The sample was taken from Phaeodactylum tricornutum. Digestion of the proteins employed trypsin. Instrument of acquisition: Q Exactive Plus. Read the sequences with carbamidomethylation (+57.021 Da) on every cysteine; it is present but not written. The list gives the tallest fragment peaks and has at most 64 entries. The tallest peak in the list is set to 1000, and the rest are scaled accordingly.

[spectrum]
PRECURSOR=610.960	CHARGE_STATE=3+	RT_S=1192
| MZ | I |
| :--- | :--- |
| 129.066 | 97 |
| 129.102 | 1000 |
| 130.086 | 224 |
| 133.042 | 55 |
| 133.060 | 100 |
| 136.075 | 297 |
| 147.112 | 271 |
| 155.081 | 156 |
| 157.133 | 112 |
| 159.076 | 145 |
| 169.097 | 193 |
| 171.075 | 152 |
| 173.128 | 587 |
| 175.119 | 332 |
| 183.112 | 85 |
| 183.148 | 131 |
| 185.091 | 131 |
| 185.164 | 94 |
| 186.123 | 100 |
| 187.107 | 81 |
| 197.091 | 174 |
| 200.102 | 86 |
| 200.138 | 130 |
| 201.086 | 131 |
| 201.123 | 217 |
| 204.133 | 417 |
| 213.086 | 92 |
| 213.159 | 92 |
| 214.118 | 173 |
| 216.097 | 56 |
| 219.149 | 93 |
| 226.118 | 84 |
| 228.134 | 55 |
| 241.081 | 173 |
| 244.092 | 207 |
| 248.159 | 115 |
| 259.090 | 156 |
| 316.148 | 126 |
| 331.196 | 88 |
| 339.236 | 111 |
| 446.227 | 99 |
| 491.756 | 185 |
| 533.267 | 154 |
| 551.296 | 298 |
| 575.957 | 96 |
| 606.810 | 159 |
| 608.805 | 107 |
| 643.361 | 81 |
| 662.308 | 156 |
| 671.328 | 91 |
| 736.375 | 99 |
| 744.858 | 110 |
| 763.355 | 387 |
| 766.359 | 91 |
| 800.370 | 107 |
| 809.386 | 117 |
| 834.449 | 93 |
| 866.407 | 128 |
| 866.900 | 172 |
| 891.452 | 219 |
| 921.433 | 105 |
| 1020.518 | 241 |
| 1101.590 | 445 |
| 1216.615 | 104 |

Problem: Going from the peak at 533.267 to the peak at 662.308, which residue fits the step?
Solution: The spacing of 129.041 matches glutamate (E), whose residue mass is 129.043.

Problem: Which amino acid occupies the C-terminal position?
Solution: Arginine, written R.

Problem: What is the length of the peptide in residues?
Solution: Peptide length = 15 residues.

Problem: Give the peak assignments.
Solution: 175.119 y1 +R; 533.267 y4 +EQT; 662.308 y5 +E; 763.355 y6 +T; 891.452 y7 +K; 446.227 y7(2+); 1101.590 y9 +PL; 551.296 y9(2+); 744.858 y12(2+) +EEE; 809.386 y13(2+) +E; 866.407 y14(2+) +N; 214.118 b2 +VN; 606.810 y10-H2O(2+); 671.328 y11-H2O(2+); 800.370 y13-H2O(2+); 197.091 b2-NH3; 186.123 a2; 339.236 internal-PLK

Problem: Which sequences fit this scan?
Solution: VNEEEEPLKTEEQTR, 99%

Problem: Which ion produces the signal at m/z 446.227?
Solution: For m/z 446.227, the assignment is y7(2+): the last 7 residues (KTEEQTR), charge 2+.

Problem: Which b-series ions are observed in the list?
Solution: b2.